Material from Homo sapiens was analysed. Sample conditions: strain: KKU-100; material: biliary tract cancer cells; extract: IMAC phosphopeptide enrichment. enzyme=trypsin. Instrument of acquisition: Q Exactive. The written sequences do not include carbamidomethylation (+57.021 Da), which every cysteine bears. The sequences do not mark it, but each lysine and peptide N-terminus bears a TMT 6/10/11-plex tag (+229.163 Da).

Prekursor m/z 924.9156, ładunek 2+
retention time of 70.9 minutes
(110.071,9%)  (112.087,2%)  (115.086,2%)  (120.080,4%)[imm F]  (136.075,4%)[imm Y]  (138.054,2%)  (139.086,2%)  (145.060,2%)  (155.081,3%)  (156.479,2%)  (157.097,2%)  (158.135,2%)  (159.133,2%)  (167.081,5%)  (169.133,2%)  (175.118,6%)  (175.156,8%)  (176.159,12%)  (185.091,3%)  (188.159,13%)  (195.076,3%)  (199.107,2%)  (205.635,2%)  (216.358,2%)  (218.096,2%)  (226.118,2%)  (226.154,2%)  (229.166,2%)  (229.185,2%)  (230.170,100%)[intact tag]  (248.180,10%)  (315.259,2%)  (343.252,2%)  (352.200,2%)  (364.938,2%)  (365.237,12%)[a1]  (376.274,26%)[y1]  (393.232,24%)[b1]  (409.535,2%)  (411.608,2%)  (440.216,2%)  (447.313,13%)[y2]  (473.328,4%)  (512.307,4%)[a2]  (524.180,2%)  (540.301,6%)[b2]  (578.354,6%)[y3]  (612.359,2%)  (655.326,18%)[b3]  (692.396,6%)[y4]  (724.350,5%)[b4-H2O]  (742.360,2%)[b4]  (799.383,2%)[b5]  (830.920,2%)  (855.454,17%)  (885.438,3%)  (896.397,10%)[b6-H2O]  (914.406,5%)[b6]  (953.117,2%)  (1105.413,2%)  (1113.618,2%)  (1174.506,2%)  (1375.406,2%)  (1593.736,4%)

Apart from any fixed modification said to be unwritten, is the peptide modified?
Yes. What should be reported: phosphorylation on Y7.

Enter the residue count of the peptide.
Number of residues: 11.

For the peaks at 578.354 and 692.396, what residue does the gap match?
The gap is 114.042, which matches asparagine (N), residue mass 114.043.

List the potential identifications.
YFDSGDY(ph)NMAK
Estimated probability: 95%